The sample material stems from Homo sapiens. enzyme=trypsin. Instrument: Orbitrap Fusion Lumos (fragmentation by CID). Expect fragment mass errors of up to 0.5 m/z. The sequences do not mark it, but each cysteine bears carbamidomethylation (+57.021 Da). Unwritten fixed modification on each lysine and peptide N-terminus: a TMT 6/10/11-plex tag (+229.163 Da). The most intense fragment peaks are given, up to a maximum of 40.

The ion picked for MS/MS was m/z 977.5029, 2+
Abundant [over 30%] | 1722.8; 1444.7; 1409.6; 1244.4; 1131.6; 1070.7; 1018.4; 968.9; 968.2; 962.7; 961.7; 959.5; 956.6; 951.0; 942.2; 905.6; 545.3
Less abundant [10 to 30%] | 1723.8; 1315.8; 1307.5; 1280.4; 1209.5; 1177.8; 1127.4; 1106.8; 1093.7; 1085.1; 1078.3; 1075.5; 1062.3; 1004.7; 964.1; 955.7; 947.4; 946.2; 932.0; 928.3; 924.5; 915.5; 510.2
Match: TVDEACLLLAEYN(deam)GR 98%
Modified residues: deamidation on N13
Chemical formula: C81[13C]4H137N20[15N]O29S
Calculated mass: 1952.9716 Da
Share of listed intensity explained: 38%
Backbone bonds with an ion: 9 of 14
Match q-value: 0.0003
Protein: Regulation of nuclear pre-mRNA domain-containing protein 1B (RPRD1B, Q9NQG5)
Observed mass: 1952.991 Da
Annotated peaks:
510.2: y4
1209.5: y10
1280.4: y11
1409.6: y12
545.3: b3
905.6: b6
1018.4: b7
1131.6: b8
1315.8: b10
1444.7: b11
1722.8: b13
968.2: precursor-H2O++
1723.8: b13 iso1